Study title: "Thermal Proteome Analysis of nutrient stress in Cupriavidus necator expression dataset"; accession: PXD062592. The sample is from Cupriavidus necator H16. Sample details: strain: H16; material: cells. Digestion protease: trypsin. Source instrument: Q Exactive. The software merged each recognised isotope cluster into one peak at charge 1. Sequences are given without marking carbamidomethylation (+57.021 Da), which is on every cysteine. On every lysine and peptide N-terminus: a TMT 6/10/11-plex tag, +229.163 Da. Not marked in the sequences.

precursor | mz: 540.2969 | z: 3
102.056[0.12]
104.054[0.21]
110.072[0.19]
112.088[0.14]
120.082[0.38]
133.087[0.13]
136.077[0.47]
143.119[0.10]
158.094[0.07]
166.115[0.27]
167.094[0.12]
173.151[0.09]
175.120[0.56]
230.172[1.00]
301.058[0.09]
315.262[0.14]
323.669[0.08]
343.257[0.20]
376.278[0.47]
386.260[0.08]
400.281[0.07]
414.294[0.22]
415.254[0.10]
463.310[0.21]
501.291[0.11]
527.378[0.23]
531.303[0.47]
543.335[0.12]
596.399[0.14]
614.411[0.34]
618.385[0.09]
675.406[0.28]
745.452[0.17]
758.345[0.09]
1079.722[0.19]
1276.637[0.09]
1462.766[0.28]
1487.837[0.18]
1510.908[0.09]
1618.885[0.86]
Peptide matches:
#1 IALSMVEDAERR (prob. 99%)
Mods: only the fixed ones | Elemental formula: C65[13C]4H120N19[15N]O22S | Error: -1.4 ppm | Intensity explained: 59% | Cleavages seen: 9 of 11 | Neutral mass: 1617.869 Da
Explained peaks: y1 +R 175.120, y2(2+) +R 166.115, y4 +AE 531.303, y5(2+) +D 323.669, y11 1276.637, b1 +I 343.257, b2 +A 414.294, b3 +L 527.378, b4 +S 614.411, b5 +M 745.452, y1-NH3 158.094, y6-NH3 758.345, b4-H2O 596.399, a1 315.262, parent 1618.885, immonium E 102.056, immonium M 104.054, immonium R-NH3 112.088, intact tag 230.172